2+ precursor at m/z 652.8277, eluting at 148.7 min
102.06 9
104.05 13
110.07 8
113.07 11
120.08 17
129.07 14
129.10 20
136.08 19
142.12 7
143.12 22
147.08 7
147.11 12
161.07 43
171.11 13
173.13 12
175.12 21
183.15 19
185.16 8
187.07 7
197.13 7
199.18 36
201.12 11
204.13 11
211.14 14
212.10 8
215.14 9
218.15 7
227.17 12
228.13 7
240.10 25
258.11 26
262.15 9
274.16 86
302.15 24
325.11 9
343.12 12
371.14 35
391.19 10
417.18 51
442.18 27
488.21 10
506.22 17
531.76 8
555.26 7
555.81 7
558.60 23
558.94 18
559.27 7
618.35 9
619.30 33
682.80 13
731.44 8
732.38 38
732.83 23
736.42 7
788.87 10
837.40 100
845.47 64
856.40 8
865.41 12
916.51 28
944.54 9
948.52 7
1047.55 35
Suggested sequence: EQMALLLDESR
Probability correct: 99%
Modifications: none | Formula: C54H93N15O20S | Calculated monoisotopic mass: 1303.6442 Da | Precursor mass error: -2.6 ppm | Intensity explained: 30%
Assigned peaks: a1 = 102.06, imm M = 104.05, y1 = 175.12, b2-H2O = 240.10, b2 = 258.11, y2 = 262.15, b3-H2O = 371.14, y3 = 391.19, b4-H2O = 442.18, y4-H2O = 488.21, y4 = 506.22, b5-H2O = 555.26, y5 = 619.30, y7 = 845.47, y8 = 916.51, y9 = 1047.55

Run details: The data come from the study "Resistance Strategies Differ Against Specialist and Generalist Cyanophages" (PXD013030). The sample: organism: Synechococcus; treatment: cyanophage infection. Proteolytic enzyme: trypsin. Spectra were recorded on Q Exactive using HCD fragmentation.